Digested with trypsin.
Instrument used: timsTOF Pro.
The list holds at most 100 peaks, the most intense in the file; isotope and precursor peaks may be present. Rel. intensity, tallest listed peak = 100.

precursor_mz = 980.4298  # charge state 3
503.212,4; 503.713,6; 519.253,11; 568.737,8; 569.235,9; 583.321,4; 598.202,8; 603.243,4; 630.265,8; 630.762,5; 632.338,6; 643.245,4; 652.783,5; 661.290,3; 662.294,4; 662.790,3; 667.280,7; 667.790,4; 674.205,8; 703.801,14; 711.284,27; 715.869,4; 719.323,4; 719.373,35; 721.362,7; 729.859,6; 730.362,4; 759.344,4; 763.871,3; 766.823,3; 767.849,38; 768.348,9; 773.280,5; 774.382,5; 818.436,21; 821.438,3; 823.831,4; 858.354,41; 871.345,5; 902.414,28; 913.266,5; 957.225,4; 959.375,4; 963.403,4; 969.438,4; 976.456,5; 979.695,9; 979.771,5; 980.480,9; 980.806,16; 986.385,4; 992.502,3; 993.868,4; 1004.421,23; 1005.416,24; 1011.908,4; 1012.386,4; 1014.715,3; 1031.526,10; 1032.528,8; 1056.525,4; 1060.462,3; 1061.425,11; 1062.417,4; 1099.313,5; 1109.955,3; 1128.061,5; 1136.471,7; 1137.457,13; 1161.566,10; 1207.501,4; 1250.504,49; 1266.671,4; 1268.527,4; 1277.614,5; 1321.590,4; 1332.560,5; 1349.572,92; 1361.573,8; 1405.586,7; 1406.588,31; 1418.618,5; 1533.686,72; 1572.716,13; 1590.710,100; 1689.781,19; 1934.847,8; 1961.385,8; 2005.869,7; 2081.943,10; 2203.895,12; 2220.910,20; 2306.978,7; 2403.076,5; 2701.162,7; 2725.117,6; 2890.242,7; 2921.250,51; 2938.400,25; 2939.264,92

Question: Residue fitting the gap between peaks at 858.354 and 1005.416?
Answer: Subtraction gives 147.062, which matches the residue mass of phenylalanine (F) (147.068).

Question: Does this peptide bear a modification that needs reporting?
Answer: Yes. Reportable: carbamidomethylation on C1 and carbamidomethylation on C14.

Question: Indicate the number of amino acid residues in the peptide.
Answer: The peptide has 25 residues.

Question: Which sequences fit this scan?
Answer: {"C[Carbamidomethyl]HGDQLFFMNVGPC[Carbamidomethyl]DEDVVSLDWAK": "confident"}

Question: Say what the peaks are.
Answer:
519.253 y4
632.338 y5
719.373 y6
818.436 y7
1161.566 y10
1533.686 y13
1590.710 y14
1689.781 y15
902.414 y16 2+
1934.847 y17
2081.943 y18
1321.590 y23 2+
598.202 b5
711.284 b6
858.354 b7
1005.416 b8
503.212 b8 2+
1136.471 b9
568.737 b9 2+
1250.504 b10
1349.572 b11
1406.588 b12
703.801 b12 2+
1011.908 b17 2+
1061.425 b18 2+
2220.910 b19
1268.527 b22 2+
1361.573 b23 2+
1418.618 y12-H2O
1572.716 y14-H2O
1332.560 b11-NH3
823.831 b14-NH3 2+
2203.895 b19-NH3
2939.264 precursor
569.235 b9 2+ M+1